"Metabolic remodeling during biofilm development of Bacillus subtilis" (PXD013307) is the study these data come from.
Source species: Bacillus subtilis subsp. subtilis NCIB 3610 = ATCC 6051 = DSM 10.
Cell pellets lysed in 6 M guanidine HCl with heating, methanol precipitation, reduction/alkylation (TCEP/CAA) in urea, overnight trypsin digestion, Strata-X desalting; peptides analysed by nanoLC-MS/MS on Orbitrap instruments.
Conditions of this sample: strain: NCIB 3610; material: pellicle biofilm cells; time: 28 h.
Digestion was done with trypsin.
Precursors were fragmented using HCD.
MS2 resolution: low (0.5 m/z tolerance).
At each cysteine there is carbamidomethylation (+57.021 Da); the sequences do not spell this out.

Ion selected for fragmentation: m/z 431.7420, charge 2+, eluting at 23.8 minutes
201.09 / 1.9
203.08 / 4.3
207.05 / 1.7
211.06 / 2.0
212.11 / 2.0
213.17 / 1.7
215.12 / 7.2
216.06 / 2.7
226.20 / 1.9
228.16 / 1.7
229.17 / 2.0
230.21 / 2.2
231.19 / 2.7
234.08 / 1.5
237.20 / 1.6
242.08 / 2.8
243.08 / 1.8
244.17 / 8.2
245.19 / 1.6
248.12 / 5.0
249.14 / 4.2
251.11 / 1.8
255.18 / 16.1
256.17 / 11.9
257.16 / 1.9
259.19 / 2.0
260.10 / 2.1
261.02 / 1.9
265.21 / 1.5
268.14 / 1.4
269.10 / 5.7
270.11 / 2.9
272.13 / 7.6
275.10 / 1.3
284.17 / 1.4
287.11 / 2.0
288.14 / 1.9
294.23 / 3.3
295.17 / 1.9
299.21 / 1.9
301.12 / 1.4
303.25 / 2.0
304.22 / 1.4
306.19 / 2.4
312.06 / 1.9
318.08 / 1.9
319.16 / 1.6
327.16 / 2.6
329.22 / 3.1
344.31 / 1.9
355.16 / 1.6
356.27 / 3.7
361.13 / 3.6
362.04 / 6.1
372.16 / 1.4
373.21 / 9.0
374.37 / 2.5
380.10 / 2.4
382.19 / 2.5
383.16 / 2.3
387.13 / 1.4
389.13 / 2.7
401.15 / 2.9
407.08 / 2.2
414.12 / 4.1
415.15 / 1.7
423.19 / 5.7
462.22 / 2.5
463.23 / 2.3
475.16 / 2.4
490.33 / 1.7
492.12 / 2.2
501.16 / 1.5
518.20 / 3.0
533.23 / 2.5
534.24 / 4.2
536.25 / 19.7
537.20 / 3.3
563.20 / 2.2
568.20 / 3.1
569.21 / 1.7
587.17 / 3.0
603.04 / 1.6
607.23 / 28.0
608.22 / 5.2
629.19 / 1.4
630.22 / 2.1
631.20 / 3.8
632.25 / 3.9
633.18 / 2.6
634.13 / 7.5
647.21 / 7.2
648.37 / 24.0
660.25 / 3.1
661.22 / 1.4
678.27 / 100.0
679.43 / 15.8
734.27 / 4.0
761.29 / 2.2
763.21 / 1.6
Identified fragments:
| m/z | ion |
|---|---|
| 272.13 | y2 |
| 373.21 | y3 |
| 536.25 | y4 |
| 607.23 | y5 |
| 678.27 | y6 |
| 256.17 | b3 |
| 327.16 | b4 |
| 255.18 | y2-NH3 |
| 518.20 | y4-H2O |
| 374.37 | y3 isotope |
| 537.20 | y4 isotope |
| 608.22 | y5 isotope |
| 679.43 | y6 isotope |
ID: AIAAYTPR
Confidence: 99%
Elemental formula: C39H63N11O11 | Precursor mass error: -1.6 ppm | Share of listed intensity explained: 47% | Bonds covered: 5 of 7 | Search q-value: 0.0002 | Protein's organism: Bacillus subtilis | Precursor neutral mass: 861.469 Da